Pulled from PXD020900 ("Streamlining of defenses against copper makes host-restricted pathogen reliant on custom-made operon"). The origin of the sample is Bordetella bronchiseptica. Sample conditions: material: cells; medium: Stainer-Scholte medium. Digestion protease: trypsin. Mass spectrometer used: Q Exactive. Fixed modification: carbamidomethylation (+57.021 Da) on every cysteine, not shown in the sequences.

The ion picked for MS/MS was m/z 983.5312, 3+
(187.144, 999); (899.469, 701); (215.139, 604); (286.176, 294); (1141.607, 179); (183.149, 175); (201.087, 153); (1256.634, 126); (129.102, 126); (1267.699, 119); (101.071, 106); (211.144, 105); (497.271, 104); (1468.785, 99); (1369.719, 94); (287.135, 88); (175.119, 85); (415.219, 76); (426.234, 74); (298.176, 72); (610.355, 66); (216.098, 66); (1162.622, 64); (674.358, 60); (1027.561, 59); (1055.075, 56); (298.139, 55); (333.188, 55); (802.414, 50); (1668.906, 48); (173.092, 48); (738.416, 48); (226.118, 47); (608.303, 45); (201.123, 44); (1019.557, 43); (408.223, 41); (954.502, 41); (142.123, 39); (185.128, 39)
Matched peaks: 187.144 is a_2, 899.469 is y_10, 215.139 is b_2, 286.176 is b_3, 1141.607 is y_12, 183.149 is PL-CO internal, 201.087 is AE internal, 1256.634 is y_13, 1267.699 is y_25++, 101.071 is imm(Q), 211.144 is PL internal, 497.271 is PLSQA internal, 1468.785 is y_15, 1369.719 is y_14, 287.135 is SQA internal, 175.119 is y_1, 415.219 is b_4, 426.234 is PLSQ internal, 298.176 is PLS internal, 610.355 is PLSQAL internal, 216.098 is SQ internal, 1162.622 is y_23++, 674.358 is y_7, 1027.561 is y_11, 1055.075 is y_21++, 298.139 is AEP internal, 333.188 is y_3, 802.414 is y_9, 1668.906 is y_17, 173.092 is AE-CO internal, 226.118 is PGA internal, 201.123 is LS internal, 1019.557 is y_20++, 954.502 is y_19-NH3++, 185.128 is IA internal
Candidates:
  TIAEPLSQALQQSIVIDNKPGAGGNIGTR (confidence 0.99)
Formula: C126H214N38O43
Mass error: -0.3 ppm
Backbone bonds with an ion: 17 of 28
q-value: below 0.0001
Protein: Tripartite tricarboxylate transporter family receptor (L490_0023, A0ABR4RIW2)
Position in protein: 56-84
Neutral mass: 2947.572 Da